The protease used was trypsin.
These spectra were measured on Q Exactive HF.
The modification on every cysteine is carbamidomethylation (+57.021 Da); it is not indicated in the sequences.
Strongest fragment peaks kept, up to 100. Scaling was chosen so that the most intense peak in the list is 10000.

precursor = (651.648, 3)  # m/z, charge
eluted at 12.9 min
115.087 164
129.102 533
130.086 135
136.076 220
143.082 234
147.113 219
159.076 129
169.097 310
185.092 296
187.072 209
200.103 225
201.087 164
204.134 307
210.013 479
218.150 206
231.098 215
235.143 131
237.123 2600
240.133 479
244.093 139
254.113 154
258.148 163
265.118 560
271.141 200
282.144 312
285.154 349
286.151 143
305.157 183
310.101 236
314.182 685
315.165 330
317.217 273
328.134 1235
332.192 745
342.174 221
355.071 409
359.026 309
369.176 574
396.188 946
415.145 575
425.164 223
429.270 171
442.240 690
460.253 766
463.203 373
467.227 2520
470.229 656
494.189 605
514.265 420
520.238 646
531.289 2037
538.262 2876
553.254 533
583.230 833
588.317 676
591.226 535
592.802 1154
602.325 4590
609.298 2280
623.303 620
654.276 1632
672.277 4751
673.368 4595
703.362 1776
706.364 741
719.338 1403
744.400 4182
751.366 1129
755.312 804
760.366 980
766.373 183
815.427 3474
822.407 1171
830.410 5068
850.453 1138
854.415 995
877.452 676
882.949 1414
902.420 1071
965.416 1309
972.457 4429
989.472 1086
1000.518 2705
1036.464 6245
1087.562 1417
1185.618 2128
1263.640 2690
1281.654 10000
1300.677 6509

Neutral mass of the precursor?
1951.922 Da = 3 × (m/z − 1.00728).

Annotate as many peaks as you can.
115.087 -> int. AA-CO; 129.102 -> y1-H2O; 130.086 -> y1-NH3; 143.082 -> int. AA; 147.113 -> y1; 169.097 -> int. PA; 185.092 -> int. SP; 200.103 -> int. AQ; 204.134 -> y2; 231.098 -> b2; 240.133 -> int. PAA; 271.141 -> int. AAQ; 282.144 -> int. PPS; 285.154 -> int. AAAA; 314.182 -> y3-H2O; 315.165 -> y3-NH3; 332.192 -> y3; 396.188 -> int. PPSGG; 415.145 -> b4-H2O; 442.240 -> y4-H2O; 460.253 -> y4; 467.227 -> int. PPSGGA; 514.265 -> y5-NH3; 531.289 -> y5; 583.230 -> b6-H2O; 592.802 -> y14^2; 602.325 -> y6; 654.276 -> b7-H2O; 672.277 -> b7; 673.368 -> y7; 703.362 -> y17-H2O^2; 744.400 -> y8; 815.427 -> y9; 1000.518 -> y12; 1087.562 -> y13; 1263.640 -> y15-H2O; 1281.654 -> y15

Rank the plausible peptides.
ETDSPAAPPSGGAAAAAAQQGK
Probability: 0.99
Next best: none close